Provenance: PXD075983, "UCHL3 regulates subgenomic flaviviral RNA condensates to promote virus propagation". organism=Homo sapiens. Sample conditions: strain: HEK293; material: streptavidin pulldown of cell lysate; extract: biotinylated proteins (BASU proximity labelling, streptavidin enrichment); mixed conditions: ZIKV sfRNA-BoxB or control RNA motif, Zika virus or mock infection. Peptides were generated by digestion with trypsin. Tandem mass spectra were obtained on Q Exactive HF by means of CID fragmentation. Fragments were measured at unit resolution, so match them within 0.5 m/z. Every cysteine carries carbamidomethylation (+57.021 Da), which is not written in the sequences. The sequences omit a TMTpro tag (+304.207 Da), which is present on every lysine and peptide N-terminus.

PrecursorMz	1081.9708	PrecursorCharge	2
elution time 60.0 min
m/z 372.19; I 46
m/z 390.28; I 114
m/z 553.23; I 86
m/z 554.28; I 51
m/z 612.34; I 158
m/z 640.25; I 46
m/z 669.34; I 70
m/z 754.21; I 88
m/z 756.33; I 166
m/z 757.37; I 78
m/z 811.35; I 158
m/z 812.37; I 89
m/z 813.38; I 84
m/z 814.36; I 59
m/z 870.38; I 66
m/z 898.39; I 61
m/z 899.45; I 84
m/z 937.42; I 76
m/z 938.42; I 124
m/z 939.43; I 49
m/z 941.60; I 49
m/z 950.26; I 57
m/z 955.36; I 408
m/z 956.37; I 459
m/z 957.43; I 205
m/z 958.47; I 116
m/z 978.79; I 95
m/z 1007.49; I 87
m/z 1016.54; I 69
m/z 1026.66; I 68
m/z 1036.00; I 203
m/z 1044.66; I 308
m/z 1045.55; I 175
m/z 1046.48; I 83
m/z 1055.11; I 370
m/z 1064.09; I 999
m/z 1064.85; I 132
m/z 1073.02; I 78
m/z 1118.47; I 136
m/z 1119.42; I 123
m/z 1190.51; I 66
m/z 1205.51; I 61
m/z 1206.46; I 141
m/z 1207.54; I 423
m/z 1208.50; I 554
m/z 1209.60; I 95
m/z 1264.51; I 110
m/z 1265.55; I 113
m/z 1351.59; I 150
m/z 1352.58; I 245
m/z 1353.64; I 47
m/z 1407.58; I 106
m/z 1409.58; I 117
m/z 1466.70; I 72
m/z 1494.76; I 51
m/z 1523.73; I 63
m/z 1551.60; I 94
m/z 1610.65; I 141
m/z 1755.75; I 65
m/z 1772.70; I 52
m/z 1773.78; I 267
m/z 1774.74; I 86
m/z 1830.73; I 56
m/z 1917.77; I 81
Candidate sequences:
- GSYGSGGSSYGSGGGSYGSGGGG, probable
Precursor error: +7.5 ppm; Explained intensity: 39%; Bonds covered: 11 of 22; Protein match: Keratin, type II cytoskeletal 1 (KRT1, P04264); Species: Homo sapiens; Precursor neutral mass: 2161.927 Da; Cleavage: one end was not made by the enzyme
Annotated peaks: 612.34 -> b3; 669.34 -> b4; 756.33 -> b5; 757.37 -> b5 M+1; 813.38 -> b6; 870.38 -> b7; 899.45 -> y12; 938.42 -> y13-H2O; 956.37 -> y13; 957.43 -> b8; 958.47 -> b8 M+1; 1016.54 -> a9; 1026.66 -> b9-H2O; 1044.66 -> b9; 1045.55 -> b9 M+1; 1073.02 -> precursor-H2O(2+); 1119.42 -> y14; 1190.51 -> b10-NH3; 1206.46 -> y15; 1207.54 -> b10; 1264.51 -> b11; 1351.59 -> b12; 1407.58 -> y18; 1551.60 -> y20; 1755.75 -> b17-NH3; 1772.70 -> b17